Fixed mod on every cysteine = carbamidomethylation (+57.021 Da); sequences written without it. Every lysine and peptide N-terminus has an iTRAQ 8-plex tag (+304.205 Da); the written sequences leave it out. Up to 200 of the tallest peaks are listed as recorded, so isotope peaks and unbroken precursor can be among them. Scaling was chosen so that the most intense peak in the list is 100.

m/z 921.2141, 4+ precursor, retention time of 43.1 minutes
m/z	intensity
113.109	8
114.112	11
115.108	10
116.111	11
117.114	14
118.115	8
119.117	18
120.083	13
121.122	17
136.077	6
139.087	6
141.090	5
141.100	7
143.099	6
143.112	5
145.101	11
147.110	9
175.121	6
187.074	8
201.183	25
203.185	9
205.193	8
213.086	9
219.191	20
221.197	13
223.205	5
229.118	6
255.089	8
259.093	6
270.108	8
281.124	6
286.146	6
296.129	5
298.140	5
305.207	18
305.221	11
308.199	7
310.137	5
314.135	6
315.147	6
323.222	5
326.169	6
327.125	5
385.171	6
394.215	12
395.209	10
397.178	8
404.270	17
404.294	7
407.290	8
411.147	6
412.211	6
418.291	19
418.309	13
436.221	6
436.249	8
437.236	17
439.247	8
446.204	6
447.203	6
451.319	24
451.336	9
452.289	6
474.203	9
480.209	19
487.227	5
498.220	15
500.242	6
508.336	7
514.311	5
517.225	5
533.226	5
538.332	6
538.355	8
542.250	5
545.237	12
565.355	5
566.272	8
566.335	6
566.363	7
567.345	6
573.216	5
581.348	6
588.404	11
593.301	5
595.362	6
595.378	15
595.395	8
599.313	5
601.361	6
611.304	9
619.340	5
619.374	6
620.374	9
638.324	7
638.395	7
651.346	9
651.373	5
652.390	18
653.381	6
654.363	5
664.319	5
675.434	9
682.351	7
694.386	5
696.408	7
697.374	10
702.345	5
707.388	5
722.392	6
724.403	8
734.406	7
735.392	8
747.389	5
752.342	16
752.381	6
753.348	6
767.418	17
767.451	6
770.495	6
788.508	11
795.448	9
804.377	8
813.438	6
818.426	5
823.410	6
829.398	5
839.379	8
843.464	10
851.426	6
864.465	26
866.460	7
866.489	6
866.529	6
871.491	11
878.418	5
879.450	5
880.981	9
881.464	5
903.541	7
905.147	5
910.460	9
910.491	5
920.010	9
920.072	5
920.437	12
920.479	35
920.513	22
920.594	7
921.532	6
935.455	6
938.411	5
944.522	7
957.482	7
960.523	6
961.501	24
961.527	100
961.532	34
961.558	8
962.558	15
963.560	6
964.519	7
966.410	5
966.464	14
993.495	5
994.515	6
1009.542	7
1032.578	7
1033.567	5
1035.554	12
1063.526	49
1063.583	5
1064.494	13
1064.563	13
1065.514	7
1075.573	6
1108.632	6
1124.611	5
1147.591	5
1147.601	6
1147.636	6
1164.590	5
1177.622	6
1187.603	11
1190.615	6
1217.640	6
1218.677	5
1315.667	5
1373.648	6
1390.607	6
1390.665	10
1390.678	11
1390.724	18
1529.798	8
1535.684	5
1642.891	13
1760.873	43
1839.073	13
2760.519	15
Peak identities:
1760.873 → y14
451.319 → y1
418.291 → b1
119.117 → reporter ion
121.122 → reporter ion
595.378 → y3
117.114 → reporter ion
116.111 → reporter ion
114.112 → reporter ion
588.404 → b3
1390.678 → b11
788.508 → b5
115.108 → reporter ion
675.434 → b4
910.460 → y6
795.448 → y5
118.115 → reporter ion
113.109 → reporter ion
538.355 → y2
724.403 → y4
1009.542 → y7
1032.578 → b7
903.541 → b6
1147.601 → b8
770.495 → b5-H2O
823.410 → y13-H2O++
707.388 → y4-NH3
Best hit: LGLSIDEDAGDVDADMPPLEEADVDAEGSK 99%
Precursor mass error: +15.2 ppm | Share of listed intensity explained: 17% | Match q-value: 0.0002 | Neutral mass: 3680.827 Da

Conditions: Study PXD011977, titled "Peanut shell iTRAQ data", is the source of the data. The sample is from Arachis hypogaea. Experimental condition: run type: fraction series; material: shell; extract: high-pH reversed-phase peptide fraction; itraq channels: mixed treatment conditions. enzyme=trypsin. MS/MS acquired on TripleTOF 5600.